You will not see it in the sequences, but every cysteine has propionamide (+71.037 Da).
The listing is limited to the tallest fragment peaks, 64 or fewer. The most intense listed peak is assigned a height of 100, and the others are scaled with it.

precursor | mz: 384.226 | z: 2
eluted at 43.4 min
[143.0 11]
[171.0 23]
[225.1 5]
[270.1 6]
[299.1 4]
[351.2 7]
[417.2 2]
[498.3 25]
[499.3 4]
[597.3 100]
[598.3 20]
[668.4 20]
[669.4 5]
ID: VAVFGFK, 99%
Modified residues: none; Chemical formula: C39H58N8O8; Observed mass: 766.437 Da
Explained peaks: a2 = 143.0 | b2 = 171.0 | b3 = 270.1 | y5++ = 299.1 | y3 = 351.2 | b4 = 417.2 | y4 = 498.3 | y4 13C = 499.3 | y5 = 597.3 | y5 13C = 598.3 | y6 = 668.4 | y6 13C = 669.4

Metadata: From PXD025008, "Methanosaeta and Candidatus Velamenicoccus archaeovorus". Metaproteomics of a methanogenic limonene-degrading enrichment culture containing Methanosaeta and the Omnitrophica (OP3) epibiont Candidatus Velamenicoccus archaeovorus, to study its predatory metabolism. Two replicate cultures were split by differential centrifugation into three cell fractions (10kS cells, 100S aggregates, 100S cells), each separated by SDS-PAGE into 10 gel slices. Sample conditions: run type: fraction series; organism: Methanosaeta and Candidatus Velamenicoccus archaeovorus (enrichment culture); material: cells; medium: methanogenic medium with limonene as carbon source; extract: 10 000 S pellet (10kS cells); fraction: gel slice 02. Peptides were generated by digestion with trypsin. Spectra were recorded on LTQ Orbitrap Velos using CID fragmentation. Expect fragment mass errors of up to 0.5 m/z.